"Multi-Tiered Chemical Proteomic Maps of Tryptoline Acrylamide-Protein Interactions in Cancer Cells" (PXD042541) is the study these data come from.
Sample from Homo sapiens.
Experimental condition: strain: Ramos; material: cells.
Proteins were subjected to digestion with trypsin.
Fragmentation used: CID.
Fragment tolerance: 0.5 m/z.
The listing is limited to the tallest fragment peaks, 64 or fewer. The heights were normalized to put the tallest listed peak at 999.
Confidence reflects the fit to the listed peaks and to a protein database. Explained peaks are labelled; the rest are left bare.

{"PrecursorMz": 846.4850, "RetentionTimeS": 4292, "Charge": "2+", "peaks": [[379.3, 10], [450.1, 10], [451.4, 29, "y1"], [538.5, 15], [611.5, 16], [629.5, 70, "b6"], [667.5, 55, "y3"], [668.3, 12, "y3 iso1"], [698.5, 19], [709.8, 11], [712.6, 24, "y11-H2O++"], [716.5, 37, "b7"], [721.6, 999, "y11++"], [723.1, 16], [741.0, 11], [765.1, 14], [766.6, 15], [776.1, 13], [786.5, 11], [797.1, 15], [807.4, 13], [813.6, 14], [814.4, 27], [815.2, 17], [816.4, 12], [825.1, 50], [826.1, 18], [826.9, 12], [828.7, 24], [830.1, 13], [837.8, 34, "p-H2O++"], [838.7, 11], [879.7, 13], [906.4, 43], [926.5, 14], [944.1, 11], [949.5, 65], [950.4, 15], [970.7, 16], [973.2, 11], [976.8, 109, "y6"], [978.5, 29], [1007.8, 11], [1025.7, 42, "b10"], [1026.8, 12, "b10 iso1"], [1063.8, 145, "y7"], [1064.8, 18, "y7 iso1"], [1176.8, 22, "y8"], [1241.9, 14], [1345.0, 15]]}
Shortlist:
  YSPPAISPLVSEK[TMTpro] - secure
Mods: a TMTpro tag on K13
Elemental formula: C72[13C]7H127N15[15N]2O23
Error: +5.2 ppm
Matched intensity: 71%
Cleavages seen: 6 of 12
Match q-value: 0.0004
Source protein: Ubiquitin carboxyl-terminal hydrolase 10 (USP10, Q14694)
Protein positions: 364-376